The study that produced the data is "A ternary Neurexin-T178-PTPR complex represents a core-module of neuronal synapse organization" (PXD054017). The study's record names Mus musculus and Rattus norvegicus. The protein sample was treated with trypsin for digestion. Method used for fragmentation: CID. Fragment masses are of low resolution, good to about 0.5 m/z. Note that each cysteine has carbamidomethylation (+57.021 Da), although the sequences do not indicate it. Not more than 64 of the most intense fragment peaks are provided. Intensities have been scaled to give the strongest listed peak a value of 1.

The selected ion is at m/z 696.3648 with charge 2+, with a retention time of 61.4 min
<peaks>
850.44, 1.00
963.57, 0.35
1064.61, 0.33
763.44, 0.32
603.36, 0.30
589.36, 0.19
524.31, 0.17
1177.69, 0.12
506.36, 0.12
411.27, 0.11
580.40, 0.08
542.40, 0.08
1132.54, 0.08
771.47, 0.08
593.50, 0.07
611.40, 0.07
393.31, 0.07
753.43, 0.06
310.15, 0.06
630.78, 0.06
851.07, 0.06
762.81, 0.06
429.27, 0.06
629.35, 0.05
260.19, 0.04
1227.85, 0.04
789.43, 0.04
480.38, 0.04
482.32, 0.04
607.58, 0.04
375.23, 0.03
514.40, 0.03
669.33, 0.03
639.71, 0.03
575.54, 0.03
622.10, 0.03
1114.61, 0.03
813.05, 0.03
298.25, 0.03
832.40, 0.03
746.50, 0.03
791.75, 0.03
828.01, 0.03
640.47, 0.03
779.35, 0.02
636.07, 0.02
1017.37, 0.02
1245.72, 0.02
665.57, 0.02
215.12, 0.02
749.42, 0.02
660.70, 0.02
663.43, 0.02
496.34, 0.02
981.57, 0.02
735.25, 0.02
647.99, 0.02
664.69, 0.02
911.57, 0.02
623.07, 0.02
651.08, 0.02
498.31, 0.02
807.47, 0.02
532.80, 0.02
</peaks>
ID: LTLTLSCPMDLK (secure, 99%)
Chemical formula: C60H106N14O19S2; Precursor mass error: -3.6 ppm; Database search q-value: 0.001; Neutral mass: 1390.715 Da; Order not shown by the fragments: L1-T2
Identified fragments: 215.12 = b2, 260.19 = y2, 375.23 = y3, 411.27 = b4-H2O, 429.27 = b4, 482.32 = y8++, 506.36 = y4, 514.40 = a5, 524.31 = b5-H2O, 542.40 = b5, 580.40 = y10-H2O++, 589.36 = y10++, 603.36 = y5, 611.40 = b6-H2O, 629.35 = b6, 763.44 = y6, 771.47 = b7-H2O, 789.43 = b7, 832.40 = y7-H2O, 850.44 = y7, 963.57 = y8, 1064.61 = y9, 1114.61 = b10-H2O, 1132.54 = b10, 1177.69 = y10, 1245.72 = b11